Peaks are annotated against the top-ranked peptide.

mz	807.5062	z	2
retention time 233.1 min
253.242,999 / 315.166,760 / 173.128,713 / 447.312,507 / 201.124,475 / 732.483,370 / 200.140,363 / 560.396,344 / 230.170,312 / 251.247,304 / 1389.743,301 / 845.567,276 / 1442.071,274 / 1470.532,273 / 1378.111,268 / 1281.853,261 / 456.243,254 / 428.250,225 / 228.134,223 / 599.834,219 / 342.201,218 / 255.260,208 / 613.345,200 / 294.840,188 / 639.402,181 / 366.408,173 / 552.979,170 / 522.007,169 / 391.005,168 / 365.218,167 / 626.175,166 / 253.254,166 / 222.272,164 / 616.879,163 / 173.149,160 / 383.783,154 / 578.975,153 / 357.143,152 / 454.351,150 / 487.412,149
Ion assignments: 173.128 -> a2; 201.124 -> b2; 230.170 -> tag ion; 315.166 -> b3; 342.201 -> int(ILD); 428.250 -> b4; 447.312 -> y2; 456.243 -> int(NILD); 560.396 -> y3; 732.483 -> y5; 845.567 -> y6
Peptide matches:
- SINILDILTALAK[+229.1629]: 99%
Elemental formula: C71[13C]4H133N16[15N]O21 | Precursor mass error: +0.7 ppm | Explained intensity: 40% | Bonds covered: 7 of 12 | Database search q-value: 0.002 | Observed mass: 1612.998 Da | Order not shown by the fragments: S1-I2, L5-I7, T9-A10, A12-K13

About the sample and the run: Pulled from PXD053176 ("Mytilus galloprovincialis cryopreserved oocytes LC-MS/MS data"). The sample originates from Mytilus galloprovincialis. The sample: material: oocytes; multiplexed conditions: seawater control, DMSO 1.5 M, ethylene glycol 1.5 M, each cryoprotectant with flash freezing or monitored slow freezing; fraction: 8. Protease: trypsin. Mass spectrometer used: LTQ Orbitrap Elite.